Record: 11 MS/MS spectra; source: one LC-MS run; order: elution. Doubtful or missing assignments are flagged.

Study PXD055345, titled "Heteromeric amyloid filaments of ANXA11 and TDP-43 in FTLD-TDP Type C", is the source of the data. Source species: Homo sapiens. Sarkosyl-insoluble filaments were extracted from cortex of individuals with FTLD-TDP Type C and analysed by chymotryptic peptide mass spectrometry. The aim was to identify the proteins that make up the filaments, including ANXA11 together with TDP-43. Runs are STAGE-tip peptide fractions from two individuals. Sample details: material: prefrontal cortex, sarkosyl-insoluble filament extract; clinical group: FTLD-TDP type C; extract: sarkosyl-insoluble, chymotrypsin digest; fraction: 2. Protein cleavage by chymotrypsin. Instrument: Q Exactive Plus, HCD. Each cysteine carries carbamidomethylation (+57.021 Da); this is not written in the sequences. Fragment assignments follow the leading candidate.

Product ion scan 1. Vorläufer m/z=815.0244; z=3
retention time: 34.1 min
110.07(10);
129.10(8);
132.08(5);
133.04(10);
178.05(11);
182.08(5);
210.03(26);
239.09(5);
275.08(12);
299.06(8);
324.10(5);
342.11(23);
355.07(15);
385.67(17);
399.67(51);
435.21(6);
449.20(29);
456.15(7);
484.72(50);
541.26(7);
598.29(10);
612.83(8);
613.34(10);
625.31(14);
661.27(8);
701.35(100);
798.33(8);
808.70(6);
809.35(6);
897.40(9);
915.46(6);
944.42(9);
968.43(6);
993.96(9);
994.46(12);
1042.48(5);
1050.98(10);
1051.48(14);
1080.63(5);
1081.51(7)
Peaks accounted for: 182.08 = y1+ | 342.11 = y2+ | 456.15 = y3+ | 661.27 = b6+ | 798.33 = b7+ | 399.67 = b7++ | 897.40 = b8+ | 449.20 = b8++ | 968.43 = b9+ | 484.72 = b9++ | 1081.51 = b10+ | 541.26 = b10++ | 598.29 = b11++ | 944.42 = b17++ | 993.96 = b18++ | 1050.98 = b19++ | 324.10 = y2-H2O+ | 808.70 = precursor-H2O+++ | 275.08 = int. NC | 110.07 = Imm-H | 133.04 = Imm-C(cam) | 994.46 = b18++ isotope | 1051.48 = b19++ isotope
Leading candidate: RCGETGHVAINCSKTSEVNCY picked at isotope +1
ID confidence: confident, 99%
Elemental formula: C97H156N32O36S3
Share of listed intensity explained: 55%
Bonds covered: 10 of 20
From protein: CCHC-type zinc finger nucleic acid binding protein (CNBP, P62633)

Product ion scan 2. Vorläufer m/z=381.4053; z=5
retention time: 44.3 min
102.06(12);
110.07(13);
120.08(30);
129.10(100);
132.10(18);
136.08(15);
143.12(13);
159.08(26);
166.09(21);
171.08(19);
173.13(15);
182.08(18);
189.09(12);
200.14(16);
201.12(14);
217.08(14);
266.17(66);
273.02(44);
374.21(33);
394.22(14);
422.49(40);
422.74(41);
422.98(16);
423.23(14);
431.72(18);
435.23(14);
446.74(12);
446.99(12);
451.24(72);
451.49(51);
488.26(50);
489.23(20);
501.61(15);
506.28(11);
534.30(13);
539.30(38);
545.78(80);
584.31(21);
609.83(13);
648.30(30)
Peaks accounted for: 132.10 = y1+ | 266.17 = y4++ | 374.21 = y6++ | 488.26 = y8++ | 545.78 = y9++ | 609.83 = y10++ | 506.28 = y13+++ | 539.30 = y14+++ | 217.08 = b2+ | 189.09 = a2+ | 102.06 = Imm-E
Leading candidate: TDAVRAAKDEVSESRRL
ID confidence: confident, 99%
Elemental formula: C77H135N27O29
Precursor mass error: -0.9 ppm
Share of listed intensity explained: 32%
Bonds covered: 9 of 16
From protein: Neurofilament light polypeptide (NEFL, P07196)

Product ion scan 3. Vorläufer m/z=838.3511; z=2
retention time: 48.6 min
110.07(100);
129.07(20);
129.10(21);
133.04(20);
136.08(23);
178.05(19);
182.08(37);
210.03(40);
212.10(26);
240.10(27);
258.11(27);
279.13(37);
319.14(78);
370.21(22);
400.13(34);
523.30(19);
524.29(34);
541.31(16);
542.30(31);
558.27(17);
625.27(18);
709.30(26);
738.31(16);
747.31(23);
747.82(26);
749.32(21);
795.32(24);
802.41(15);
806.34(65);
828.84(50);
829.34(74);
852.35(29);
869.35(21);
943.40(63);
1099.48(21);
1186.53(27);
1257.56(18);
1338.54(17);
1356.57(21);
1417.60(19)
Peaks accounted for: 182.08 = y1+ | 319.14 = y2+ | 749.32 = y6+ | 806.34 = y7+ | 943.40 = y8+ | 1099.48 = y10+ | 1186.53 = y11+ | 1257.56 = y12+ | 1417.60 = y13+ | 709.30 = y13++ | 258.11 = b2+ | 869.35 = b8+ | 1356.57 = b13+ | 747.31 = b14++ | 240.10 = b2-H2O+ | 400.13 = b3-H2O+ | 1338.54 = b13-H2O+ | 738.31 = b14-H2O++ | 828.84 = precursor-H2O++ | 829.34 = precursor-NH3++ | 110.07 = Imm-H | 133.04 = Imm-C(cam) | 136.08 = Imm-Y | 747.82 = b14++ isotope
Leading candidate: EQCASGVHGPEGFHY picked at isotope +1
ID confidence: confident, 99%
Elemental formula: C72H99N21O24S
Share of listed intensity explained: 69%
Bonds covered: 9 of 14
From protein: Interferon-induced, double-stranded RNA-activated protein kinase (EIF2AK2, P19525)

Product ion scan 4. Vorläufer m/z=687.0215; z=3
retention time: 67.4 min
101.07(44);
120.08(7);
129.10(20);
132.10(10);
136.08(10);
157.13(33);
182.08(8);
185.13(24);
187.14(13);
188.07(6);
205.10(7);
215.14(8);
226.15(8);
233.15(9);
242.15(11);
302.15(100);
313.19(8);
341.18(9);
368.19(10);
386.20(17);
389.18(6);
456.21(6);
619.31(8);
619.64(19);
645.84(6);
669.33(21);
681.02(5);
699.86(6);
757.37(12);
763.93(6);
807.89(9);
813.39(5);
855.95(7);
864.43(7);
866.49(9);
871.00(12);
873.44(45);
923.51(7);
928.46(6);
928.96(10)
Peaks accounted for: 132.10 = y1+ | 233.15 = y2+ | 645.84 = y11++ | 873.44 = y15++ | 185.13 = b2+ | 313.19 = b3+ | 855.95 = b15++ | 215.14 = y2-H2O+ | 864.43 = y15-H2O++ | 928.46 = y16-H2O++ | 928.96 = y16-NH3++ | 157.13 = a2+ | 681.02 = precursor-NH3+++ | 341.18 = int. PKD | 456.21 = int. PKDD | 101.07 = Imm-Q
Leading candidate: ALQPKDDIVDRAKMEDTL picked at isotope +1
ID confidence: fairly confident, 90%
Elemental formula: C87H148N24O31S
Share of listed intensity explained: 41%
Bonds covered: 6 of 17
From protein: Glycine--tRNA ligase (GARS1, P41250)

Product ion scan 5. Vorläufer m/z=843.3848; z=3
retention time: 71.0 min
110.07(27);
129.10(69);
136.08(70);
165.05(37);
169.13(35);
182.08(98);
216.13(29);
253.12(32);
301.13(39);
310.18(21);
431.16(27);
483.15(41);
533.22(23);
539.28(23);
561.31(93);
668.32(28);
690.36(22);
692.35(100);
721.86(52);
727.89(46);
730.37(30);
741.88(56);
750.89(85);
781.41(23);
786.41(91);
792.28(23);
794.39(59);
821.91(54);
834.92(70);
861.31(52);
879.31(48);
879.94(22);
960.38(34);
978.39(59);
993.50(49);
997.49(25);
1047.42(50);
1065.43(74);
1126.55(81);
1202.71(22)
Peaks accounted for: 182.08 = y1+ | 253.12 = y2+ | 539.28 = y5+ | 668.32 = y6+ | 781.41 = y7+ | 301.13 = b2+ | 792.28 = b6+ | 879.31 = b7+ | 978.39 = b8+ | 1065.43 = b9+ | 533.22 = b9++ | 861.31 = b7-H2O+ | 431.16 = b7-H2O++ | 960.38 = b8-H2O+ | 1047.42 = b9-H2O+ | 110.07 = Imm-H | 136.08 = Imm-Y
Leading candidate: HYFDDNSVSPVNENQIESKAAY picked at isotope +1
ID confidence: fairly confident, 90%
Elemental formula: C110H159N29O40
Share of listed intensity explained: 38%
Bonds covered: 10 of 21
From protein: Ubiquitin carboxyl-terminal hydrolase 11 (USP11, P51784)

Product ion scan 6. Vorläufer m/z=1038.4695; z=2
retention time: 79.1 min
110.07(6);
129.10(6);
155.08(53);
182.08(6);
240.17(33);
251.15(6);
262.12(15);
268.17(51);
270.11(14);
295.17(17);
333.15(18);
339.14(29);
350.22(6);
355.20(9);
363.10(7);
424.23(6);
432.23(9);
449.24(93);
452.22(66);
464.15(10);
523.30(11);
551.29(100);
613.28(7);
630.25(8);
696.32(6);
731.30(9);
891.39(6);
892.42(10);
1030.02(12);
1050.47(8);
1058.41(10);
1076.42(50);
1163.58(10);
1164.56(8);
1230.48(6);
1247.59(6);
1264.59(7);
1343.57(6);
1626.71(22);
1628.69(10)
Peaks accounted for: 182.08 = y1+ | 295.17 = y2+ | 449.24 = y4+ | 339.14 = b3+ | 452.22 = b4+ | 551.29 = b5+ | 892.42 = b8+ | 1626.71 = b15+ | 1247.59 = b12-NH3+ | 424.23 = a4+ | 523.30 = a5+ | 155.08 = int. PG | 251.15 = int. HL | 268.17 = int. PGI | 270.11 = int. DPG | 350.22 = int. HLV | 363.10 = int. CSD | 464.15 = int. TCSD | 613.28 = int. PEDGTL | 110.07 = Imm-H
Leading candidate: NSHLVPEDGTLTCSDPGIY picked at isotope +1
ID confidence: confident, 99%
Elemental formula: C88H135N23O33S
Share of listed intensity explained: 68%
Bonds covered: 7 of 18
From protein: SEC14-like protein 2 (SEC14L2, O76054)

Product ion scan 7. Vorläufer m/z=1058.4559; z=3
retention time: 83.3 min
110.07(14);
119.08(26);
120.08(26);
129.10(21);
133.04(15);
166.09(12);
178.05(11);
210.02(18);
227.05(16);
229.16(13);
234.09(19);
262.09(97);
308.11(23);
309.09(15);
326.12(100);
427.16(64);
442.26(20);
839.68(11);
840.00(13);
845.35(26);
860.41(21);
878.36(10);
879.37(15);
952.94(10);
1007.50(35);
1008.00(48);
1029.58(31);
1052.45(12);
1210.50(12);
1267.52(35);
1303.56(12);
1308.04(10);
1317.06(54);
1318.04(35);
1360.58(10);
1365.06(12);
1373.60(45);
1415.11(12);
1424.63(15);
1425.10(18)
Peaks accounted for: 166.09 = y1+ | 326.12 = y2+ | 427.16 = y3+ | 1267.52 = b21++ | 1317.06 = b22++ | 1373.60 = b23++ | 308.11 = y2-H2O+ | 1308.04 = b22-H2O++ | 1415.11 = b24-H2O++ | 1052.45 = precursor-NH3+++ | 120.08 = Imm-F | 133.04 = Imm-C(cam)
Leading candidate: KGIKTCNCETEDYGEKFDENDVITCF picked at isotope +1
ID confidence: tentative, 60%

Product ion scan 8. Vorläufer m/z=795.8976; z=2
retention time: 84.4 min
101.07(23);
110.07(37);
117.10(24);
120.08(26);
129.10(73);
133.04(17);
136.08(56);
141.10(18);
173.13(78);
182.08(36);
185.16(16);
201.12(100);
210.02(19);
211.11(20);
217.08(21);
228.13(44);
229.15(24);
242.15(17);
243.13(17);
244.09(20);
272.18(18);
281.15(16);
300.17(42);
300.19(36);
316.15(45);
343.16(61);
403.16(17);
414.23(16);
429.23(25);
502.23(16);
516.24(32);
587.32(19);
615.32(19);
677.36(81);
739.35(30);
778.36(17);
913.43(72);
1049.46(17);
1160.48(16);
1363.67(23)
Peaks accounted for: 1049.46 = y10+ | 201.12 = b2+ | 300.19 = b3+ | 243.13 = y2-H2O+ | 1160.48 = y11-NH3+ | 173.13 = a2+ | 101.07 = Imm-Q | 110.07 = Imm-H | 120.08 = Imm-F
Leading candidate: TVVLQDFSAGHSSEL picked at isotope +1
ID confidence: tentative, 60%

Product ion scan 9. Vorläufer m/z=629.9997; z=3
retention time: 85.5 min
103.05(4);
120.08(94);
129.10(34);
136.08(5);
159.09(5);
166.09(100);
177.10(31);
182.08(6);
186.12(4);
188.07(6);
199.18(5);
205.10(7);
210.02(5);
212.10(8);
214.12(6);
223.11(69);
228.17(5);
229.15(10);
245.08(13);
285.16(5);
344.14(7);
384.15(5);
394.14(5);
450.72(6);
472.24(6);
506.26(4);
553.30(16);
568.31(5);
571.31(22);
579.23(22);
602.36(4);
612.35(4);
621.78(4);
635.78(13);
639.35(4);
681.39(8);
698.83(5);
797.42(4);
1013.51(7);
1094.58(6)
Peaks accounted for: 166.09 = y1+ | 223.11 = y2+ | 245.08 = b2+ | 344.14 = b3+ | 472.24 = b4+ | 571.31 = b5+ | 205.10 = y2-H2O+ | 553.30 = b5-H2O+ | 186.12 = int. NV-CO | 214.12 = int. NV | 228.17 = int. VK | 568.31 = int. PKENV | 681.39 = int. PKENVL | 120.08 = Imm-F
Leading candidate: EDVKVPKENVLIGDGAGF picked at isotope +1
ID confidence: fairly confident, 90%
Elemental formula: C84H135N21O28
Share of listed intensity explained: 63%
Bonds covered: 6 of 17
From protein: Medium-chain specific acyl-CoA dehydrogenase, mitochondrial (ACADM, P11310)

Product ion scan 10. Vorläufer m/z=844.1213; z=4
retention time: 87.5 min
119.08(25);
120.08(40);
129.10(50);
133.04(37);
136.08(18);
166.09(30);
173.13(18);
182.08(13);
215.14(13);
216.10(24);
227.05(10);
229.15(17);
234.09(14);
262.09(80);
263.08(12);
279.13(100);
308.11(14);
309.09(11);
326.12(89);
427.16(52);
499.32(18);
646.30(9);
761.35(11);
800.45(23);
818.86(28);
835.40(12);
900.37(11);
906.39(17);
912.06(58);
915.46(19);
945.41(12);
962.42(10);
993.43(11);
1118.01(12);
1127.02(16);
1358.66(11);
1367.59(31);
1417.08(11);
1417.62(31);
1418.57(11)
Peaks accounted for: 166.09 = y1+ | 326.12 = y2+ | 427.16 = y3+ | 499.32 = b5+ | 646.30 = b11++ | 761.35 = b13++ | 818.86 = b14++ | 993.43 = b17++ | 1367.59 = b23++ | 912.06 = b23+++ | 308.11 = y2-H2O+ | 173.13 = a2+ | 215.14 = int. IT | 234.09 = int. TC-CO | 262.09 = int. TC | 120.08 = Imm-F | 133.04 = Imm-C(cam) | 136.08 = Imm-Y
Leading candidate: SLKGIKTCNCETEDYGEKFDENDVITCF picked at isotope +1
ID confidence: leaning, 75%
Also possible: SLKGIKTCNCETEDYGEKFDEN[Deamidated]DVITCF [doubtful, 10%]
A deamidated peptide is hard to tell from a heavier isotope of the unmodified one.
From protein: Heterogeneous nuclear ribonucleoprotein U (HNRNPU, Q00839)

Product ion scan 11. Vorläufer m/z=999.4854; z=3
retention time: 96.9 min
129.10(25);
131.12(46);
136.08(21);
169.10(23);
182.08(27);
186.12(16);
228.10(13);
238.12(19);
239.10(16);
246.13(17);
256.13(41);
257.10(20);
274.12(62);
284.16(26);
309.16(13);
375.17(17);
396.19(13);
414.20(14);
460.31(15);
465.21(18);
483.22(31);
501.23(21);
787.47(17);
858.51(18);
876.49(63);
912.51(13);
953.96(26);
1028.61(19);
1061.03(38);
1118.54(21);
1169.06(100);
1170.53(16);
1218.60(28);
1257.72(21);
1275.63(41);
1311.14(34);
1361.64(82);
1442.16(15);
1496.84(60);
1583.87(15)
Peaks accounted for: 182.08 = y1+ | 239.10 = y2+ | 953.96 = y16++ | 1061.03 = y18++ | 1118.54 = y19++ | 1169.06 = y20++ | 1218.60 = y21++ | 1275.63 = y22++ | 1311.14 = y23++ | 274.12 = b2+ | 375.17 = b3+ | 246.13 = a2+ | 136.08 = Imm-Y
Leading candidate: ICTANVTDTIPEPLRDRMEMINVSGY picked at isotope +1
ID confidence: fairly confident, 90%
Elemental formula: C126H207N35O43S3
Share of listed intensity explained: 39%
Bonds covered: 10 of 25
From protein: Lon protease homolog, mitochondrial (LONP1, P36776)